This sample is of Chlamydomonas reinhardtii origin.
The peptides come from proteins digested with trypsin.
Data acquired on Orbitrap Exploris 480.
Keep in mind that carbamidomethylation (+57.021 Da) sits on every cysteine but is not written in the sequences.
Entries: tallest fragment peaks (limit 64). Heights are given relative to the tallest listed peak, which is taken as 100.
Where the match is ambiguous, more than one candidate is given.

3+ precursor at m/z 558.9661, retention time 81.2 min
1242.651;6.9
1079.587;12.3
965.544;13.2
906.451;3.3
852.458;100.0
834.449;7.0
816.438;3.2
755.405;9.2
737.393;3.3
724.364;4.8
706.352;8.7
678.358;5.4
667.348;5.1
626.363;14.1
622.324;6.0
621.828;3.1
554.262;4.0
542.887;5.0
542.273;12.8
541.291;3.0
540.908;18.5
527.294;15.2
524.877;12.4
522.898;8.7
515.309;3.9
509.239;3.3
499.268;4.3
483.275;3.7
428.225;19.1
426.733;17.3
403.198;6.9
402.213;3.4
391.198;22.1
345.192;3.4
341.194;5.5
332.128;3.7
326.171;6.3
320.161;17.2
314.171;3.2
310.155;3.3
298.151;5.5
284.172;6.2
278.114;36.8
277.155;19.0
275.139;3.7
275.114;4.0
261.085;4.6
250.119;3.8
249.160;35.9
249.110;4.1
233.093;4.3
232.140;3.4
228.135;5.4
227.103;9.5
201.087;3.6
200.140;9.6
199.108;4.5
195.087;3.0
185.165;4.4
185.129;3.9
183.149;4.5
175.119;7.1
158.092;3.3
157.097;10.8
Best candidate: GVYLYNLPEVVSGHK
Estimated confidence: 99%
Competing matches: n/a
Theoretical neutral mass: 1673.8777 Da
Mass error: -0.7 ppm
Matched intensity: 69%
Bond coverage: 12 of 14
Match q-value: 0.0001
From protein: Saccharopine dehydrogenase NADP binding domain-containing protein (CHLRE_16g666050v5, A8JF72)
Position in protein: 277-291
Organism: Chlamydomonas reinhardtii
Neutral mass: 1673.876 Da
Residues the ladder does not order: G1-V2, H14-K15
What each peak is: 157.10: b2, 195.09: internal GH, 199.11: internal PE-CO, 200.14: internal NL-CO, 227.10: internal PE, 228.14: internal NL, 249.16: internal YL-CO, 250.12: internal YN-CO, 277.16: internal YL, 278.11: internal YN, 284.17: y2, 320.16: b3, 326.17: internal PEV, 341.19: y3, 391.20: internal LYN, 426.73: y8 2+, 428.23: y4, 483.28: y9 2+, 527.29: y5, 554.26: internal YLYN, 621.83: y11 2+, 626.36: y6, 737.39: y7-H2O, 755.41: y7, 834.45: y8-H2O, 852.46: y8, 965.54: y9, 1079.59: y10, 1242.65: y11